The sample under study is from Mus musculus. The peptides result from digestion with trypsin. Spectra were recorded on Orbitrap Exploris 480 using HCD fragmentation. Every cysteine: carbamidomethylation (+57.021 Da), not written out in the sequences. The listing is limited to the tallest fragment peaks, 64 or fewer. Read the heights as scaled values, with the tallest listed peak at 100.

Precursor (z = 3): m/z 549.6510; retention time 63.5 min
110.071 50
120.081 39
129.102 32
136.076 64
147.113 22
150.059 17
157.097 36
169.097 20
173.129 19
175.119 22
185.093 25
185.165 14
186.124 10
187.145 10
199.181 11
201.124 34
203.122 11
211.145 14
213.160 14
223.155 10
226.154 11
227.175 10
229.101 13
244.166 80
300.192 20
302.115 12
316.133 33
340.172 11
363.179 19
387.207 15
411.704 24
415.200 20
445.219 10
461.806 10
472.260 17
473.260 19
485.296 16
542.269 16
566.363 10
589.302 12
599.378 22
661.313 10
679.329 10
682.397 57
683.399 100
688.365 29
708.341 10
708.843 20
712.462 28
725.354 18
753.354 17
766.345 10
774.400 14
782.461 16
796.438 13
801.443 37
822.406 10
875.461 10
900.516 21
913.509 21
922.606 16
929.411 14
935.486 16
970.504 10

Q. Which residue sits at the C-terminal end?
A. K (lysine).

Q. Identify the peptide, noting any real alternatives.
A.
- PSAKPEDPLLLEIPK (high)

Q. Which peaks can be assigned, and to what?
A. 244.166 (y2), 157.097 (a2), 129.102 (y1-H2O), 712.462 (y6), 185.093 (b2), 411.704 (b8^2+), 147.113 (y1), 599.378 (y5), 300.192 (y5^2+), 363.179 (b7^2+), 725.354 (b7), 935.486 (b9), 922.606 (y8), 226.154 (y2-H2O), 461.806 (y8^2+), 822.406 (b8)

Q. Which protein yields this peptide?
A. aldose reductase (Akr1b10, Q8BIV6), residues 219 to 233.

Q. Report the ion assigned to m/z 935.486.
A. Peak at m/z 935.486, assigned b9: the first 9 residues (PSAKPEDPL), charge 1+.

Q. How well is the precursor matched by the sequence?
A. Error in ppm: +1.3 (calculated m/z 549.6503).